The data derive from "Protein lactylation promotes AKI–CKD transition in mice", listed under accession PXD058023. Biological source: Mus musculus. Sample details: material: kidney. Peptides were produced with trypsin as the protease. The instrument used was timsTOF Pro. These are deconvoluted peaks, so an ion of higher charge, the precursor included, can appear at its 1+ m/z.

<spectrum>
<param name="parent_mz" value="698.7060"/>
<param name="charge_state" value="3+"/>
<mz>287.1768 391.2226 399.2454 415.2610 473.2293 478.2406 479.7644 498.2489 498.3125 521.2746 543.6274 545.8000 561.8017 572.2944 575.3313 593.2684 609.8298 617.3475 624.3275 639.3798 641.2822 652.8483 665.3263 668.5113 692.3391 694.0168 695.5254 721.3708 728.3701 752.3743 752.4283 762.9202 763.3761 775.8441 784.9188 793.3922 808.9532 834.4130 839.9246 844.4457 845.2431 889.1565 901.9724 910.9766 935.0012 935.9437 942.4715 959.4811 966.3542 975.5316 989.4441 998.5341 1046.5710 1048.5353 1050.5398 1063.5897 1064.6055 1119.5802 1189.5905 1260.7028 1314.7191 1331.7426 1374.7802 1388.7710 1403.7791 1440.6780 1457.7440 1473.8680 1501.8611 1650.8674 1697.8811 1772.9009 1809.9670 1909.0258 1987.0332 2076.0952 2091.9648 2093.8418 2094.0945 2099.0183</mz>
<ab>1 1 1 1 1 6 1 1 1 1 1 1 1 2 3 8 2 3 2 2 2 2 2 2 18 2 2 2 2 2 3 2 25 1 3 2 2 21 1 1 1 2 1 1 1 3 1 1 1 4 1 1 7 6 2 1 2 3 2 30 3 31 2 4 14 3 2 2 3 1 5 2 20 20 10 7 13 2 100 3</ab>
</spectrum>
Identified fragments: 478.2406 -> y4, 593.2684 -> y5 +D, 692.3391 -> y6 +V, 763.3761 -> y7 +A, 834.4130 -> y8 +A, 1048.5353 -> y9 +K(+86.04), 1119.5802 -> y10 +A, 624.3275 -> y12(2+) +GA, 728.3701 -> y14(2+) +HA, 784.9188 -> y15(2+) +L, 1809.9670 -> y17 +LQ, 1909.0258 -> y18 +V, 639.3798 -> b6, 975.5316 -> b10, 1046.5710 -> b11 +A, 1260.7028 -> b12 +K(+86.04), 1331.7426 -> b13 +A, 1501.8611 -> b15 +AV, 844.4457 -> b17(2+) +DA, 839.9246 -> y16-H2O(2+), 479.7644 -> b10-NH3(2+), 1314.7191 -> b13-NH3, 2094.0945 -> parent
Assignment: GQVLQLHAGAAK(+86.04)AAVDAMTR
Conf.: fairly confident, 90%
Modified residues: hydroxyisobutyrylation on K12; Chemical formula: C89H152N28O28S; Bond coverage: 13 of 19; Source protein: Peroxisomal 2,4-dienoyl-CoA reductase [(3E)-enoyl-CoA-producing] (Decr2, Q9WV68); Residues: 171-190; Species: Mus musculus; Neutral mass: 2093.096 Da; Order taken from the database: G1-Q2, L4-Q5, H7-A8, G9-A10, M18-R20